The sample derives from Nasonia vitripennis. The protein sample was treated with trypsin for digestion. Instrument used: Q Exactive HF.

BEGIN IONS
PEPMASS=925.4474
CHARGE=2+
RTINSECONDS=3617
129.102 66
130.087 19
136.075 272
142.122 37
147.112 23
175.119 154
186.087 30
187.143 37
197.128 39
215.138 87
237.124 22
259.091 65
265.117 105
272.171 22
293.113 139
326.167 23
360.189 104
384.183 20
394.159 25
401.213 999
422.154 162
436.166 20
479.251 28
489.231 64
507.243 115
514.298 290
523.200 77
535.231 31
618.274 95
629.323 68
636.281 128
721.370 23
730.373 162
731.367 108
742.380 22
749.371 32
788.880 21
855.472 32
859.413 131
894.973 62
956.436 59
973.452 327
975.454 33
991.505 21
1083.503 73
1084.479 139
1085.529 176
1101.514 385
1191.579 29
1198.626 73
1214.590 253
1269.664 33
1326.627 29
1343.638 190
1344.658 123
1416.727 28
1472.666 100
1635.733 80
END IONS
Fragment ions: 175.12 [y1+ +R] | 401.21 [y3+ +PE] | 514.30 [y4+ +I] | 629.32 [y5+ +D] | 730.37 [y6+ +T] | 859.41 [y7+ +E] | 973.45 [y8+ +N] | 1101.51 [y9+ +Q] | 1214.59 [y10+ +I] | 1343.64 [y11+ +E] | 1472.67 [y12+ +E] | 1635.73 [y13+ +Y] | 215.14 [b2+ +LT] | 507.24 [b4+ +YE] | 636.28 [b5+ +E] | 749.37 [b6+ +I] | 384.18 [y3-NH3+] | 956.44 [y8-NH3+] | 1083.50 [y9-H2O+] | 1084.48 [y9-NH3+] | 1326.63 [y11-NH3+] | 197.13 [b2-H2O+] | 360.19 [b3-H2O+] | 489.23 [b4-H2O+] | 618.27 [b5-H2O+] | 731.37 [b6-H2O+] | 187.14 [a2+] | 479.25 [a4+] | 721.37 [a6+] | 237.12 [internal-TY-CO] | 259.09 [internal-EE] | 265.12 [internal-TY] | 293.11 [internal-YE] | 326.17 [internal-DIP] | 394.16 [internal-TYE] | 422.15 [internal-YEE] | 523.20 [internal-TYEE] | 136.08 [imm. Y]
Plausible peptides:
1) LTYEEIQNETDIPER | 99%
Mods: none; Theoretical neutral mass: 1848.8741 Da; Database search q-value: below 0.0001